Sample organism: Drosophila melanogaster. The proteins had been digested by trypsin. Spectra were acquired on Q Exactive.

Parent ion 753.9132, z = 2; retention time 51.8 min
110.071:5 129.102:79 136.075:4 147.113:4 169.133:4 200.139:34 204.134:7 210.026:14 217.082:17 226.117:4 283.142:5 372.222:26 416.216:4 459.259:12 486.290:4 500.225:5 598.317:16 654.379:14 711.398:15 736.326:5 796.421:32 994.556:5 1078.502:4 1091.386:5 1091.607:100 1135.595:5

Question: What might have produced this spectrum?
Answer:
1. SEAKPVVPTPEPQK, probability 0.99

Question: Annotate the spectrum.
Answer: y1-18 = 129.102; y1 = 147.113; internal-AK = 200.139; b2 = 217.082; internal-PQ = 226.117; y3 = 372.222; b4 = 416.216; y5 = 598.317; b7 = 711.398; y7 = 796.421; y9 = 994.556; y10 = 1091.607; b11 = 1135.595

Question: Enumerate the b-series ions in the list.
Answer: b2, b4, b7 and b11.